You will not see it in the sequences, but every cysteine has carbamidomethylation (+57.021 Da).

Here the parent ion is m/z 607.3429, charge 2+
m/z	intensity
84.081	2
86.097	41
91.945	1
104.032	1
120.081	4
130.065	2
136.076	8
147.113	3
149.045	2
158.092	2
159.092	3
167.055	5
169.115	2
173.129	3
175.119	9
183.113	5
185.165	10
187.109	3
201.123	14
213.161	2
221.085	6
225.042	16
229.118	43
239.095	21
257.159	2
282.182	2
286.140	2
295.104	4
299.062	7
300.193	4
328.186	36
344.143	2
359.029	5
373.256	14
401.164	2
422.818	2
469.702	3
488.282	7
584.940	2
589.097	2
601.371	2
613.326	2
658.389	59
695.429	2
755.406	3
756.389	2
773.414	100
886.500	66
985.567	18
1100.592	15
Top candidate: LDVLDGLDVVR [99%]
Theoretical neutral mass: 1212.6714 Da
Mass error: -0.1 ppm
Explained intensity: 79%
Source protein: Adenylosuccinate synthetase (purA, Q9HUM6)
Species: Pseudomonas aeruginosa
Stretches of unproven order: none
Peaks accounted for:
immonium L/I	86.097
y1-NH3	158.092
y1	175.119
int VL-CO	185.165
a2	201.123
int VL	213.161
b2	229.118
y2-NH3	257.159
int LDG	286.140
a3	300.193
b3	328.186
y3	373.256
int DGLD	401.164
y4	488.282
y5	601.371
y6	658.389
y7-H2O	755.406
y7-NH3	756.389
y7	773.414
y8	886.500
y9	985.567
y10	1100.592

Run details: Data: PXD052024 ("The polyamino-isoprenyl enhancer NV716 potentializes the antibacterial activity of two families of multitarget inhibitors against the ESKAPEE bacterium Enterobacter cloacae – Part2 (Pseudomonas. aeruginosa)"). The sample was obtained from Pseudomonas aeruginosa BWHPSA046. Recorded for this sample: strain: PAO1; material: total cell lysate; extract: streptavidin enrichment of desthiobiotin-clicked proteins. Peptides were generated by digestion with trypsin. Instrument = Q Exactive Plus. Peaks come from MaxQuant's processed lists, in which most multiply charged fragments are given as 1+.